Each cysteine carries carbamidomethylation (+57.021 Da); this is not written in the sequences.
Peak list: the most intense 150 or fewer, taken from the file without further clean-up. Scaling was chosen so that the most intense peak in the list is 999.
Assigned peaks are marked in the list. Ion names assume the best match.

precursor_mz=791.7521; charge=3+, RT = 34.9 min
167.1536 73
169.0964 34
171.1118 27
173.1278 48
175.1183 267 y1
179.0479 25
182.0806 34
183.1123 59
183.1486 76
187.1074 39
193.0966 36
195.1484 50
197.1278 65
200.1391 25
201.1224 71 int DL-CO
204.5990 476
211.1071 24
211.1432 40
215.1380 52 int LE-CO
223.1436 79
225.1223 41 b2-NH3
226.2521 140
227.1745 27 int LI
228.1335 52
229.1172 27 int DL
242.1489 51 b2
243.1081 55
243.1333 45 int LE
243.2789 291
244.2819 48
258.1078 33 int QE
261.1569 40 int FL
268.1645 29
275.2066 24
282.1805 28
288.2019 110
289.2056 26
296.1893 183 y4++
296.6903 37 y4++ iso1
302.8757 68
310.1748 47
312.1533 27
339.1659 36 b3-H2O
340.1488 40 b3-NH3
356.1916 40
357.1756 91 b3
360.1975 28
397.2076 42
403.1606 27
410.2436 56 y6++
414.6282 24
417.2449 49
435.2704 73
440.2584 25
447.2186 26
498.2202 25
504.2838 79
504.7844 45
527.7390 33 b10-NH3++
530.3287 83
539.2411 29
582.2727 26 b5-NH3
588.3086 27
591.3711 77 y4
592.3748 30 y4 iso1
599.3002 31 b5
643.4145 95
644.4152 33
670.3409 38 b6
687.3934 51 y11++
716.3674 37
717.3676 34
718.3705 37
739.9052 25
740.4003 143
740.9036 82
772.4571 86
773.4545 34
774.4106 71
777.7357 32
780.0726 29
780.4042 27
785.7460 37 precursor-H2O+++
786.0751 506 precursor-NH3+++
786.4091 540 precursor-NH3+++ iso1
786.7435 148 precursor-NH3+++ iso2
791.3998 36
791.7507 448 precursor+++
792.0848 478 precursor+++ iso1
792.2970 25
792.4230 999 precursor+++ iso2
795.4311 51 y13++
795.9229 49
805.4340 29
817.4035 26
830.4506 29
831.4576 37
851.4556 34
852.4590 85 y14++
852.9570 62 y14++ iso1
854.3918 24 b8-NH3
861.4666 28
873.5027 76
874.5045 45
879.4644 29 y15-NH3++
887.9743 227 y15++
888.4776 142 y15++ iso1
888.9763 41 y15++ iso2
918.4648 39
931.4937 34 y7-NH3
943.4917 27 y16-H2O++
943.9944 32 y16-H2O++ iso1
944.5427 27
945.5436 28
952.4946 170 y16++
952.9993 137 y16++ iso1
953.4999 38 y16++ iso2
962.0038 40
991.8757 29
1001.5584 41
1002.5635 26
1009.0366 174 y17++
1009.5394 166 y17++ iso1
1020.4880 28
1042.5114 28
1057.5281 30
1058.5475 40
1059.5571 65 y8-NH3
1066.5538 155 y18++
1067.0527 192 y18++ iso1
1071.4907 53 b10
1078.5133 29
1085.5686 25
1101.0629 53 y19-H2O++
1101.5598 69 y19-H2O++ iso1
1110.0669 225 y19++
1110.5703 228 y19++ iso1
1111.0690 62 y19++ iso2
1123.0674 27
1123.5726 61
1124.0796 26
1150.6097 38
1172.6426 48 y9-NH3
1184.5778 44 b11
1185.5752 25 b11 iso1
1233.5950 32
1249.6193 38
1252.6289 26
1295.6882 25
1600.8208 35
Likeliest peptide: (+26.02)-KSDLEANSEALIQEIDFLRR
Confidence: 0.90
Alternatives: none
Calculated monoisotopic mass: 2372.2336 Da | Intensity explained: 61% | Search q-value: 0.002 | Residues whose order the peaks leave open: S8-E9, I12-E14, I15-D16, F17-R19

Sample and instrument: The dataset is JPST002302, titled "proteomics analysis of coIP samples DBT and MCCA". The sample was prepared from Mus musculus. Sample details: treatment: anti-MCCA antibody pull-down. Cleavage enzyme: trypsin. The instrument in this experiment was Q Exactive; ions were fragmented by HCD.